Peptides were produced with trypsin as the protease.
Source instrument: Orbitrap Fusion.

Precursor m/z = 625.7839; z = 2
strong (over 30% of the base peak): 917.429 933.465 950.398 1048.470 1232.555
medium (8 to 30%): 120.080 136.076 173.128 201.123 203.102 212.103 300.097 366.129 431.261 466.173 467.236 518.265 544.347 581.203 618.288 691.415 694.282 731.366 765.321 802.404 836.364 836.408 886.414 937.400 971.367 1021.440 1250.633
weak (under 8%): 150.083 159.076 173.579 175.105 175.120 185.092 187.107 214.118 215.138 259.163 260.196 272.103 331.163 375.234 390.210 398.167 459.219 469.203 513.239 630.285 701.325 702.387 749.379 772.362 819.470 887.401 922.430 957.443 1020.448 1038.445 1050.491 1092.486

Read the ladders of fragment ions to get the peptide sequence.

Since the precursor at m/z 625.7839 has charge 2+, its neutral mass is 1249.553 Da.

y series (read from the C-terminus; start 19.018, water plus a proton):
y1 175.120: +156.102 = R
y? 618.288: +443.168 = an open gap
y? 731.366: +113.078 = L/I
y? 802.404: +71.038 = A
y? 917.429: +115.025 = D
y? 1048.470: +131.041 = M
MH+ exceeds the last y ion by 202.09, corresponding to a gap that fits A + M, or T + T (order open)

Result: <202.09>MDAL<443.168>R, incomplete where a mass is shown. L is written for L/I.

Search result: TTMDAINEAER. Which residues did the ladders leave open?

- TT: calculated 202.095, observed 202.09
- NEAE: calculated 443.165, observed 443.168
The peptide's calculated mass is 1249.561 Da.

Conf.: good
Matched peaks:
175.105,a2
175.120,y1
185.092,b2-18
203.102,b2
459.219,y8^2
618.288,y5
731.366,y6
802.404,y7
917.429,y8
1048.470,y9